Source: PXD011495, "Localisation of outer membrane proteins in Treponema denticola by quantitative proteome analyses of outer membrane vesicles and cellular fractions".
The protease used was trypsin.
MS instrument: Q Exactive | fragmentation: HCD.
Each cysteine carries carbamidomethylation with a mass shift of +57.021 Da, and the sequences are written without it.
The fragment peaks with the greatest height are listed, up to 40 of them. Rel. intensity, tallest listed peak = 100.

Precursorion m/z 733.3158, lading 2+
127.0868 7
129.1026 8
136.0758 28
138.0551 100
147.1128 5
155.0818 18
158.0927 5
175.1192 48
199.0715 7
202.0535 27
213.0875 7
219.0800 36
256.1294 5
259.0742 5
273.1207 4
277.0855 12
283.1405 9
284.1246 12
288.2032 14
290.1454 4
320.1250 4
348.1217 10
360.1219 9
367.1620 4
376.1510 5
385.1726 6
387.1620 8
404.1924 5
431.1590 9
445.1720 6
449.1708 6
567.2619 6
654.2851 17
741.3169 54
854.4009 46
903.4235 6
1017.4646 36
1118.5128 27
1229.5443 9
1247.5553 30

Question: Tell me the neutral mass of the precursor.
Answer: 1464.617 Da [(m/z − 1.00728) × 2].

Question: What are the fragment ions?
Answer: 175.1192: y1 | 290.1454: y2 | 404.1924: y3 | 654.2851: y5 | 741.3169: y6 | 854.4009: y7 | 1017.4646: y8 | 1118.5128: y9 | 1247.5553: y10 | 219.0800: b2 | 348.1217: b3 | 449.1708: b4 | 158.0927: y1-NH3 | 273.1207: y2-NH3 | 387.1620: y3-NH3 | 1229.5443: y10-H2O | 155.0818: b2-CH4SO | 284.1246: b3-CH4SO | 385.1726: b4-CH4SO | 431.1590: b4-H2O | 320.1250: a3 | 259.0742: int(M[Oxidation]E-H2O) | 277.0855: int(M[Oxidation]E) | 136.0758: Y immonium

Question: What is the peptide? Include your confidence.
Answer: AM[Oxidation]ETYLSSYNDR
Probability: 0.99
Alternative assignments: none

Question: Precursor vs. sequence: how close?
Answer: The m/z should be 733.3168 in theory, so the error is -1.4 ppm.

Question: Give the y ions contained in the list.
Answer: y1, y2, y3, y5, y6, y7, y8, y9 and y10.